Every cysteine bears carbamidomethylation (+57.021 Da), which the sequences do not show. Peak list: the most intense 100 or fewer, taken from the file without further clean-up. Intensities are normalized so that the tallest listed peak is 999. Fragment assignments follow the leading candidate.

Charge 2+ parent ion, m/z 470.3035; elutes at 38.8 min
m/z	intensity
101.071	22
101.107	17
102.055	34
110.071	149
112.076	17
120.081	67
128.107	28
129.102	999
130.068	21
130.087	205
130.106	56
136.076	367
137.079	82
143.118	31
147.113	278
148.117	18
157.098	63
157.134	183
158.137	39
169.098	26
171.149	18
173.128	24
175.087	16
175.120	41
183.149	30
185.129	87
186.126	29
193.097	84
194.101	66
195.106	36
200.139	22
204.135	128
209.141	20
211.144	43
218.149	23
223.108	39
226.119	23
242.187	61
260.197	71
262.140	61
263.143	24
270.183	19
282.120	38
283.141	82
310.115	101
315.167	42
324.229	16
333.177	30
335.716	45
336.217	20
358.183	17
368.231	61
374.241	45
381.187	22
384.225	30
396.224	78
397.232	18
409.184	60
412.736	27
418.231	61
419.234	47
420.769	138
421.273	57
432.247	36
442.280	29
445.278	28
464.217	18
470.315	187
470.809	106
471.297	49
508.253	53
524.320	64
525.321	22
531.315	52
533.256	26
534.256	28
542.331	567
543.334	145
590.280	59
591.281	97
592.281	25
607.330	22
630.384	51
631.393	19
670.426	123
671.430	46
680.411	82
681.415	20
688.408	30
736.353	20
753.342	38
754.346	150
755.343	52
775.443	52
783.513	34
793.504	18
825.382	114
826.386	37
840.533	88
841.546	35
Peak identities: y1+ at 147.113; y2+ at 260.197; y4+ at 374.241; y5+ at 445.278; y6+ at 542.331; y7+ at 670.426; y7++ at 335.716; y8+ at 783.513; y9+ at 840.533; y9++ at 420.769; b2+ at 157.098; b3+ at 270.183; b8+ at 680.411; y1-NH3+ at 130.087; a2+ at 129.102; a3+ at 242.187; internal-PA at 169.098; internal-PAG at 226.119; internal-PAGG at 283.141; internal-PAGGI at 396.224; imm. K at 101.107; a2+ isotope at 130.106; y1+ isotope at 148.117; y7++ isotope at 336.217; y9++ isotope at 421.273; y6+ isotope at 543.334; y7+ isotope at 671.430; b8+ isotope at 681.415
Top hit: VGLKPAGGIK
Probability correct: 0.99
PTMs: none
Calculated mass: 938.5913 Da
Matched intensity: 47%
Bonds covered: 8 of 9
Protein's organism: Bombyx mori
Observed mass: 938.592 Da
Residues the ladder does not order: none
Probable second peptide in the scan: IAYGDGVDK (2+), giving b2+ at 185.129; y2+ at 262.140; y4+ at 418.231; y5+ at 533.256; y6+ at 590.280; y7+ at 753.342

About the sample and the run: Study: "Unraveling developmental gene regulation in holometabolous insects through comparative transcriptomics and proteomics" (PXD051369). The sample derives from Bombyx mori. The sample: material: whole animal; time: egg, freshly laid (white); stage: egg. Proteolysis was carried out with trypsin. Instrument used: Orbitrap Exploris 480. Fragmentation used: HCD.